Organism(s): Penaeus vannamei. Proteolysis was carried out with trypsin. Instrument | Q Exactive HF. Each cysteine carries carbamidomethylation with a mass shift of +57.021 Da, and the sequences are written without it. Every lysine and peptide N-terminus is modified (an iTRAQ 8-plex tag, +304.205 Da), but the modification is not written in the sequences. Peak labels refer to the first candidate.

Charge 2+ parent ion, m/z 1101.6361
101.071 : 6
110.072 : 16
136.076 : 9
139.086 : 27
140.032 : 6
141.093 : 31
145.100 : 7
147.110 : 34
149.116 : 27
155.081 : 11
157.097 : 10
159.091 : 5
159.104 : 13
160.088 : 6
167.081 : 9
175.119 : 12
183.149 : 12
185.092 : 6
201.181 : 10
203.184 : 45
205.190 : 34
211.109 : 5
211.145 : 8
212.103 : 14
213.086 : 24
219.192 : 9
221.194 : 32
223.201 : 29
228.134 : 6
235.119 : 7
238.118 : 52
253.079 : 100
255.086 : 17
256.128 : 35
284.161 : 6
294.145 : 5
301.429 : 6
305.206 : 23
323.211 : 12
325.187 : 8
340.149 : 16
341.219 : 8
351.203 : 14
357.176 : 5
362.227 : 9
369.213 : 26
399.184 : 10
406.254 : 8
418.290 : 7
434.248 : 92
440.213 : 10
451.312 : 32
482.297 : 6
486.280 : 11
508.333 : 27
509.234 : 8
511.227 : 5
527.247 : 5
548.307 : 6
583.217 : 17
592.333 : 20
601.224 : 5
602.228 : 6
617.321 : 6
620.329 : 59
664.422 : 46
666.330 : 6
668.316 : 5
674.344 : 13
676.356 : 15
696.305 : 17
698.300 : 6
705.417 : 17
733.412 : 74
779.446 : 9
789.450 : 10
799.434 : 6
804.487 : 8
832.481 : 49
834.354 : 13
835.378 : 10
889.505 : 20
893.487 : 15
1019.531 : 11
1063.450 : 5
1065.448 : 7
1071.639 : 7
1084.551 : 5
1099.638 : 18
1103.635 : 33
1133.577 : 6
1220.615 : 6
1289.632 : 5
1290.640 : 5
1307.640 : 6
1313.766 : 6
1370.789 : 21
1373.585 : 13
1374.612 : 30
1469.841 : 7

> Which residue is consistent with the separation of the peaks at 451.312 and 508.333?
Here the gap is 57.021, a match for glycine (G) with its residue mass of 57.021.

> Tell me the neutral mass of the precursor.
The expression (m/z − 1.00728) × 2 evaluates to 2201.258 Da.

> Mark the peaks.
y1 +K: 451.312
y2 +G: 508.333
y4 +GV: 664.422
y5 +D: 779.446
y6 +N: 893.487
y8 +PI: 1103.635
y10 +PI: 1313.766
y11 +G: 1370.789
y12 +V: 1469.841
b1 +E: 434.248
b2 +W: 620.329
b3 +L: 733.412
b4 +V: 832.481
b5 +G: 889.505
b7 +PI: 1099.638
a1: 406.254
a2: 592.333
a3: 705.417
a4: 804.487
a7: 1071.639
PIN internal: 325.187
PIND internal: 440.213
W immonium: 159.091

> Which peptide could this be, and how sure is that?
EWLVGPIPINDGVGK (confidence 99%)

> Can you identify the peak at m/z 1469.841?
Ion y12 is the peak at m/z 1469.841: the last 12 residues (VGPIPINDGVGK), charge 1+.

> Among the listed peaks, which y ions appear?
y1, y2, y4, y5, y6, y8, y10, y11 and y12.

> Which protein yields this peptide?
Alpha-mannosidase (C7M84_021358, A0A3R7QZR3), residues 735 to 749.